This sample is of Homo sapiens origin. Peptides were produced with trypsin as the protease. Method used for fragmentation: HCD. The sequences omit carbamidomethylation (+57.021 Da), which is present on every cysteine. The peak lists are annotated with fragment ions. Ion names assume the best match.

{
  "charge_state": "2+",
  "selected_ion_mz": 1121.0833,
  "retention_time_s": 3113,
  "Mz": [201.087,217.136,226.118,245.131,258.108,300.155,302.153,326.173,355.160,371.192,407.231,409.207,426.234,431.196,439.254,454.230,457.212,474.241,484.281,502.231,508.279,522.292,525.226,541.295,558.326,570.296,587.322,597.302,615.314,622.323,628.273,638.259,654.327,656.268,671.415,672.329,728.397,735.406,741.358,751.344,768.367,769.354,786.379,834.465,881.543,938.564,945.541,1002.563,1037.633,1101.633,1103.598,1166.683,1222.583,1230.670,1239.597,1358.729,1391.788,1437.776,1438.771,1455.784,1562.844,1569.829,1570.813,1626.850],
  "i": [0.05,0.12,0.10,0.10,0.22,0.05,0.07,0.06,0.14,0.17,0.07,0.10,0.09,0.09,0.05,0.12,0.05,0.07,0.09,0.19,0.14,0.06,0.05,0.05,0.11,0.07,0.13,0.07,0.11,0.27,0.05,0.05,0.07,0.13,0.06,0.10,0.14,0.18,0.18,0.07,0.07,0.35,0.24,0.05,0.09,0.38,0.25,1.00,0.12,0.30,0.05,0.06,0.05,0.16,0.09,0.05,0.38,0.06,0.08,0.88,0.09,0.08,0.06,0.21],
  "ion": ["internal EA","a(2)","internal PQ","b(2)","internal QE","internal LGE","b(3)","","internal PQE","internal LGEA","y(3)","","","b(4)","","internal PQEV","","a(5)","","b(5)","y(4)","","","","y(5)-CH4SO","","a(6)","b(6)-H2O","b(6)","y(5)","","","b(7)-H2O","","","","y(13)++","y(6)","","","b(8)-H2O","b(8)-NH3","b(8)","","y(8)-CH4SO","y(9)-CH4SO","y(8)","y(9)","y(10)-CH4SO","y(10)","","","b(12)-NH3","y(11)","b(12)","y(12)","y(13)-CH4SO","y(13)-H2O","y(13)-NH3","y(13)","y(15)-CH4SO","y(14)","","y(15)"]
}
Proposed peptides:
1. MLGEALGNPQEVGPLLNTM[+15.9949]IK [confident, 99%]
Modified residues: oxidation on M19; Error: -1.1 ppm; Intensity explained: 84%